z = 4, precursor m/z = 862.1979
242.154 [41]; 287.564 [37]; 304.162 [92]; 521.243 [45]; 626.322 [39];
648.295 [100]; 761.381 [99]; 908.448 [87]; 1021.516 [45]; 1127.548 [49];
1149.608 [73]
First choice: APTGGHPVVQLHGYMENKPLGLQIFIGTADER
Match confidence: very likely
Modified residues: none
Molecular formula: C154H241N43O45S
Precursor mass error: +0.4 ppm
Share of listed intensity explained: 88%
Bond coverage: 8 of 31
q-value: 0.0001
Source protein: Nuclear factor of activated T-cells, cytoplasmic 2 (Nfatc2, Q60591)
Position in protein: 437-468
Fragment matches:
242.154,a3
304.162,y2
521.243,b6
626.322,b13++
648.295,y6
761.381,y7
908.448,y8
1021.516,y9
1149.608,y10

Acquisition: Sample species: Mus musculus. Proteins were cut into peptides with trypsin. MS2 spectra: HCD, acquired on Orbitrap Exploris 480.